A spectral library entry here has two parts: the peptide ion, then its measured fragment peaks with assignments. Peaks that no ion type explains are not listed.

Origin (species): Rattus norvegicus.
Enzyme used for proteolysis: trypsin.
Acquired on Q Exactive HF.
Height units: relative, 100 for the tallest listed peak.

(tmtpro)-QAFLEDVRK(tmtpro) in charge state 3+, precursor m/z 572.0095
120.0808 ... 20 = immonium F
305.2145 ... 27 = tag ion
433.2734 ... 29 = b1+
451.3201 ... 45 = y1+
504.3103 ... 16 = b2+
590.3941 ... 9 = y2-NH3+
651.3792 ... 20 = b3+
706.4897 ... 100 = y3+
764.4641 ... 10 = b4+
804.4854 ... 6 = y4-NH3+
821.5160 ... 8 = y4+
893.5067 ... 8 = b5+
1008.5326 ... 51 = b6+
1063.6439 ... 6 = y6+
1210.7144 ... 7 = y7+
1281.7550 ... 10 = y8+
1714.0179 ... 73 = p+
How sure: near certain

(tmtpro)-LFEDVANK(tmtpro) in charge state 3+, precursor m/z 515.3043
120.0808 ... 17 = immonium F
186.0873 ... 2 = int. AN
187.1077 ... 4 = int. DV-CO
215.1025 ... 1 = int. DV
227.0664 ... 4 = int. ED-H2O
245.0768 ... 3 = int. ED
249.1231 ... 1 = int. FE-CO
277.1183 ... 2 = int. FE
283.1852 ... 2 = y2++
305.2145 ... 13 = tag ion
390.3037 ... 4 = a1+
392.1455 ... 4 = int. FED
418.2986 ... 30 = b1+
451.3201 ... 22 = y1+
537.3730 ... 2 = a2+
548.3367 ... 8 = y2-NH3+
565.3649 ... 50 = b2+
619.3737 ... 5 = y3-NH3+
636.4003 ... 19 = y3+
666.4146 ... 2 = a3+
694.4093 ... 14 = b3+
791.4257 ... 3 = b4-H2O+
809.4363 ... 100 = b4+
880.5079 ... 2 = a5+
908.5044 ... 6 = b5+
979.5406 ... 1 = b6+
How sure: near certain

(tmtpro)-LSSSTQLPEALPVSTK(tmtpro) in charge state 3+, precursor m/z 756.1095
169.1335 ... 14 = int. PV-CO
197.1284 ... 6 = int. PV
199.1077 ... 6 = int. PE-CO
211.1440 ... 2 = int. LP
227.1026 ... 24 = int. PE
230.1134 ... 3 = int. TQ
284.1606 ... 2 = int. PVS
298.1398 ... 35 = int. PEA
305.2144 ... 3 = tag ion
340.1865 ... 3 = int. LPE
418.2984 ... 5 = b1+
451.3199 ... 14 = y1+
505.3307 ... 4 = b2+
552.3677 ... 11 = y2+
574.3517 ... 3 = b3-H2O+
592.3625 ... 6 = b3+
639.3996 ... 38 = y3+
661.3836 ... 5 = b4-H2O+
679.3947 ... 11 = b4+
738.4683 ... 10 = y4+
752.4467 ... 2 = a5+
762.4315 ... 15 = b5-H2O+
780.4423 ... 11 = b5+
817.5101 ... 3 = y5-H2O+
835.5206 ... 100 = y5+
880.5057 ... 6 = a6+
890.4904 ... 15 = b6-H2O+
908.5005 ... 59 = b6+
948.6053 ... 6 = y6+
993.5905 ... 6 = a7+
1003.5736 ... 2 = b7-H2O+
1004.5604 ... 2 = b7-NH3+
1021.5849 ... 76 = b7+
1118.6373 ... 2 = b8+
1245.7395 ... 7 = y9+
1247.6805 ... 5 = b9+
1290.7209 ... 3 = a10+
1318.7183 ... 6 = b10+
1431.8041 ... 3 = b11+
How sure: near certain

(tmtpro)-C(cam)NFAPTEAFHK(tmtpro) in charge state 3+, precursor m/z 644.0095
110.0713 ... 42 = immonium H
120.0809 ... 41 = immonium F
171.1130 ... 4 = int. PT-CO
181.0974 ... 8 = int. PT-H2O
199.1079 ... 6 = int. PT
285.1352 ... 5 = int. FH
302.1377 ... 3 = int. TEA
305.2148 ... 13 = tag ion
310.1400 ... 11 = int. PTE-H2O
328.1506 ... 7 = int. PTE
399.1876 ... 6 = int. APTE
451.3203 ... 54 = y1+
465.2453 ... 10 = b1+
579.2888 ... 38 = b2+
588.3796 ... 73 = y2+
683.3158 ... 3 = int. PTEAFH
698.3623 ... 23 = a3+
726.3573 ... 59 = b3+
735.4478 ... 27 = y3+
769.3990 ... 12 = a4+
797.3943 ... 100 = b4+
806.4852 ... 16 = y4+
935.5273 ... 5 = y5+
977.4933 ... 4 = b6-H2O+
995.4954 ... 5 = b6+
1036.5763 ... 7 = y6+
1096.5449 ... 3 = a7+
1124.5376 ... 11 = b7+
1133.6294 ... 34 = y7+
1195.5754 ... 12 = b8+
1204.6670 ... 5 = y8+
1314.6486 ... 2 = a9+
1342.6442 ... 6 = b9+
1930.0062 ... 9 = p+
How sure: near certain

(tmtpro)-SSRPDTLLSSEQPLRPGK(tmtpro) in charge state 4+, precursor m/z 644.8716
451.3196 ... 1 = y1+
605.3940 ... 10 = y3+
618.3531 ... 2 = b3-NH3+
635.3790 ... 3 = b3+
744.4686 ... 2 = y4-NH3+
814.9858 ... 1 = y12++
847.4584 ... 14 = b5+
931.4791 ... 2 = b6-NH3+
954.6055 ... 1 = y6-NH3+
971.6319 ... 2 = y6+
1061.5912 ... 2 = b7+
1099.6901 ... 5 = y7+
1174.6748 ... 3 = b8+
1261.7072 ... 2 = b9+
1348.7384 ... 2 = b10+
1402.7970 ... 7 = y10+
1449.7866 ... 2 = a11+
1477.7821 ... 8 = b11+
1515.8811 ... 5 = y11+
1577.8448 ... 2 = a12+
1605.8405 ... 9 = b12+
1730.0121 ... 11 = y13+
1815.9666 ... 2 = b14+
1942.0912 ... 4 = y15+
1972.0789 ... 5 = b15+
2576.4641 ... 100 = p+
How sure: near certain